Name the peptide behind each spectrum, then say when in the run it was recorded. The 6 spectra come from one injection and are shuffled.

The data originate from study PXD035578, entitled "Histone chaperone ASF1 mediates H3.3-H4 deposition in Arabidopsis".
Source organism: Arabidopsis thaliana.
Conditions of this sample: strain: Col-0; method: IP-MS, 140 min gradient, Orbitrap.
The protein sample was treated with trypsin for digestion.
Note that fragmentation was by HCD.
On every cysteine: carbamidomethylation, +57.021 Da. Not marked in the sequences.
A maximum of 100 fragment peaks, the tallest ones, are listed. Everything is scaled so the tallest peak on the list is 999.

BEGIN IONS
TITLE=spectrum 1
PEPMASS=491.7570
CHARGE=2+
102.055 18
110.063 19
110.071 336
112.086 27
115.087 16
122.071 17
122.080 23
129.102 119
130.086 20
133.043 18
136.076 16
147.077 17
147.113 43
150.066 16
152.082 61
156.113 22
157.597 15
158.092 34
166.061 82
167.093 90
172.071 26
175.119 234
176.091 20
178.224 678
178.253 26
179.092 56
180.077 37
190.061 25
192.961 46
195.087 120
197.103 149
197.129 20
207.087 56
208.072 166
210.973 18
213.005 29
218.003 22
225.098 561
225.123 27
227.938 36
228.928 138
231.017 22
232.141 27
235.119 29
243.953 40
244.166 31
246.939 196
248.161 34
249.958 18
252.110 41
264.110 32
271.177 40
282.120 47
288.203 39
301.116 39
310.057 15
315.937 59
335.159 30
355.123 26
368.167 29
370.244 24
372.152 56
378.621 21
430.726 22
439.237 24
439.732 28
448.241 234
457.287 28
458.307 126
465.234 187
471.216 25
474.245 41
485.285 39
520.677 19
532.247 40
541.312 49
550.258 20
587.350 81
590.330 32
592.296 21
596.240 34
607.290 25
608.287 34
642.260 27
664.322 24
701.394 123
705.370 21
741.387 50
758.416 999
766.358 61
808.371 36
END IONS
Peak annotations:
758.416,y7
225.098,b2
110.071,Imm-H
448.241,y8²⁺
175.119,y1
197.103,a2
458.307,y4
701.394,y6
195.087,HG internal
167.093,HG-CO internal
587.350,y5
207.087,b2-H2O
372.152,GNEA internal
741.387,y7-NH3
282.120,b3
271.177,y2-NH3
301.116,GNE internal
288.203,y2
596.240,b6
158.092,y1-NH3
264.110,b3-H2O
439.732,y8-NH3²⁺
112.086,Imm-R-NH3
172.071,GN internal
439.237,y8-H2O²⁺
370.244,y3-NH3
102.055,Imm-E
Peptide call: SHGNEAVLR
Assignment confidence: firm
Next best: n/a
RT (min): 8.7

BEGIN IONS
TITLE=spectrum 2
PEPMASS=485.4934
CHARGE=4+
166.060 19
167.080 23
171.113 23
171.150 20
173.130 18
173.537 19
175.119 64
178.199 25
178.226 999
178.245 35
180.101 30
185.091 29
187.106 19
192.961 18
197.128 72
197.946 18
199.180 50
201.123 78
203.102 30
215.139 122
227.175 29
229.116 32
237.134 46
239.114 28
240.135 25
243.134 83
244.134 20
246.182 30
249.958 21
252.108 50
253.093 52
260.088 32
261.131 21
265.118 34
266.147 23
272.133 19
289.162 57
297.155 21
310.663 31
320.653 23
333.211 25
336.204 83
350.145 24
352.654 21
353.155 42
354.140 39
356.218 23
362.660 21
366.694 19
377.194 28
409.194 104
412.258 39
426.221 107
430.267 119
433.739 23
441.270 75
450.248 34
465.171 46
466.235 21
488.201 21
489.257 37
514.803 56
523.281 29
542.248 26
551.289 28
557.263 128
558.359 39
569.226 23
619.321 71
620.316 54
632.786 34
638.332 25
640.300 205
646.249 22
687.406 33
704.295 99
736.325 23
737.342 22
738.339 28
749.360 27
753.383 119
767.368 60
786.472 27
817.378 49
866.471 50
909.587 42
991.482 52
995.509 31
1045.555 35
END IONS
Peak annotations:
640.300,y5-CH4SO
557.263,y4
753.383,y6-CH4SO
426.221,y3
409.194,y6²⁺
704.295,y5
336.204,b3
175.119,y1
767.368,b7
289.162,y2
620.316,b6-H2O
991.482,b9-H2O
866.471,y7-CH4SO
817.378,y6
353.155,HNT internal
450.248,b4
310.663,b6-H2O²⁺
995.509,y8-CH4SO
377.194,y6-CH4SO²⁺
551.289,b5
749.360,b7-H2O
638.332,b6
356.218,LEL internal
320.653,y5-CH4SO²⁺
352.654,y5²⁺
171.150,a2
272.133,y2-NH3
Peptide call: VVHNTSELELLM[+15.9949]MHNR
Assignment confidence: firm
Next best: n/a
RT (min): 58.1

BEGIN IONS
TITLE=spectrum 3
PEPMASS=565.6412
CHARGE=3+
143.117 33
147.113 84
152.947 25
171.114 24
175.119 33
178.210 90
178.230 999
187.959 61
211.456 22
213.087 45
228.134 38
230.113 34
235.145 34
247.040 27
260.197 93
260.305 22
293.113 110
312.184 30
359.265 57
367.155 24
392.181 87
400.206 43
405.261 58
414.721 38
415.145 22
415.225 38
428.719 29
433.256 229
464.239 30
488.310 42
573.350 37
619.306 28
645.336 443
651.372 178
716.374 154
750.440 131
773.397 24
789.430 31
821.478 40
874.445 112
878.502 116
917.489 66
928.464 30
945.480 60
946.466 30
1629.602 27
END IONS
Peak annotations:
645.336,b5
433.256,b3
651.372,y5
716.374,b6
750.440,y6
878.502,y8
874.445,b8
293.113,YE internal
260.197,y2
392.181,VYE internal
147.113,y1
917.489,a9
945.480,b9
405.261,a3
359.265,y3
213.087,PD internal
400.206,b7-H2O²⁺
488.310,y4
821.478,y7
228.134,GAV internal
230.113,ATG internal
143.117,AV-CO internal
464.239,b9-H2O²⁺
428.719,b8-H2O²⁺
171.114,AV internal
Peptide call: RYIPDATGAVYEVLK
Assignment confidence: firm
Next best: n/a
RT (min): 87.7

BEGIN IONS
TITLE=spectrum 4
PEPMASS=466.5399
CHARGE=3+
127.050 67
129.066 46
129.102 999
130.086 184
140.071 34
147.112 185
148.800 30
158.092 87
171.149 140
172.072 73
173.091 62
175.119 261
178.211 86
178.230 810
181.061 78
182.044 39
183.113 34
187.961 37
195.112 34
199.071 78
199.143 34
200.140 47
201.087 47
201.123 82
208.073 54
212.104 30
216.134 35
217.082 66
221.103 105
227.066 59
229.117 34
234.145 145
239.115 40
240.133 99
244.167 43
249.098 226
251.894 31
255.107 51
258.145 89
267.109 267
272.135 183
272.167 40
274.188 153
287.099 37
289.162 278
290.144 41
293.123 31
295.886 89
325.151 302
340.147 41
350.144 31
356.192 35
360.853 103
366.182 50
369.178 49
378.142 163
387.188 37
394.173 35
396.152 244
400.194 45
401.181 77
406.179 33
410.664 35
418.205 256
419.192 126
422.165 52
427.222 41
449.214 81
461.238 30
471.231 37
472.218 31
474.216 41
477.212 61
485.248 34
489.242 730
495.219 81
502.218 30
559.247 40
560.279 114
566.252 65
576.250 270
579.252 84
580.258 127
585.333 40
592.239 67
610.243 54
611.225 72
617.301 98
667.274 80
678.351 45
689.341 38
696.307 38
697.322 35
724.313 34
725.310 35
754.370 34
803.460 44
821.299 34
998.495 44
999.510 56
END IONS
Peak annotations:
489.242,y4
289.162,y2
267.109,b2
175.119,y1
418.205,y3
396.152,b3
249.098,b2-H2O
272.135,y2-NH3
378.142,b3-H2O
560.279,y5
617.301,y6
158.092,y1-NH3
495.219,b4
667.274,b6
401.181,y3-NH3
592.239,b5-H2O
566.252,y11²⁺
477.212,b4-H2O
610.243,b5
400.194,y3-H2O
239.115,a2
471.231,y4-H2O
287.099,N[+0.9840]GN internal
410.664,b8-H2O²⁺
821.299,b8-NH3
472.218,y4-NH3
Peptide call: EHEVN[+0.9840]GNGAAENR
Assignment confidence: firm
Next best: n/a
RT (min): 7.1

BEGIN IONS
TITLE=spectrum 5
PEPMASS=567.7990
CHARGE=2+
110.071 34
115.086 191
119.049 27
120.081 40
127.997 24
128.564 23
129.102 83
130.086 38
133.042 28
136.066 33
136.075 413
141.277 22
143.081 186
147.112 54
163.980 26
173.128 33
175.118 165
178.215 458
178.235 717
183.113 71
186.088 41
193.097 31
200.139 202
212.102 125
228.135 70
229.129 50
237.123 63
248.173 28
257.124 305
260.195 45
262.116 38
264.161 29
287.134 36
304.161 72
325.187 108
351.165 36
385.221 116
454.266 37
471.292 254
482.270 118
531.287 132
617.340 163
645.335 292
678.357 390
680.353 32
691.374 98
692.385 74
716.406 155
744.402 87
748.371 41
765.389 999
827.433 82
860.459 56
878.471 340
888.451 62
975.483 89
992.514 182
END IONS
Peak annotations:
765.389,y6
678.357,y5
878.471,y7
257.124,b3
200.139,NL-CO internal
115.086,a2
143.081,b2
992.514,y8
175.118,y1
531.287,y4
975.483,y8-NH3
304.161,y2
228.135,NL internal
860.459,y7-H2O
229.129,a3
186.088,AN internal
120.081,Imm-F
262.116,FN internal
287.134,y2-NH3
Peptide call: AANLSFNIER
Assignment confidence: firm
Next best: n/a
RT (min): 64.9

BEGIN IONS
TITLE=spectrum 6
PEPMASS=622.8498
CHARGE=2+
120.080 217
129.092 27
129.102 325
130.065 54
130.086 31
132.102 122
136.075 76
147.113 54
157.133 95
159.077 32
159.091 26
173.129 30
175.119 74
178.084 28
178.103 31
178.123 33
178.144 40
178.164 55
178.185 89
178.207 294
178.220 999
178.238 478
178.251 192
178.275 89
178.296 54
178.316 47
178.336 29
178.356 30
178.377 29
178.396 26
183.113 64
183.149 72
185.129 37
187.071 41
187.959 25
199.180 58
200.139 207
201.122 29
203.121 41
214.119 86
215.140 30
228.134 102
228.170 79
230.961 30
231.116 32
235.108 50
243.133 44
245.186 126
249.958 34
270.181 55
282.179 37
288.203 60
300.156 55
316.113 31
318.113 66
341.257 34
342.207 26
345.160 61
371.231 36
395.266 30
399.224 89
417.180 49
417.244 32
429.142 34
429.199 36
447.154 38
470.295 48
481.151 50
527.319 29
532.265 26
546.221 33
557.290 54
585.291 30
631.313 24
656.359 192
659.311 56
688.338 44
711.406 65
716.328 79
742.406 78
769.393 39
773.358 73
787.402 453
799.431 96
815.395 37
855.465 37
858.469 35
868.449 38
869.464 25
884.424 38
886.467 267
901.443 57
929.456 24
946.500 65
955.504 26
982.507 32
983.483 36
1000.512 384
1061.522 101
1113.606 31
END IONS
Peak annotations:
787.402,b7
1000.512,b9
886.467,b8
656.359,b6
245.186,y2
132.102,y1
228.170,b2
318.113,GEM internal
345.160,MVN internal
300.156,LEG internal
417.180,GEMV internal
470.295,b4
769.393,b7-H2O
868.449,b8-H2O
447.154,EGEM internal
429.199,LEGE internal
983.483,b9-NH3
371.231,KLE internal
858.469,a8
341.257,b3
982.507,b9-H2O
1113.606,b10
316.113,EGE internal
527.319,b5
Peptide call: VKLEGEMVNLL
Assignment confidence: firm
Next best: n/a
RT (min): 101.8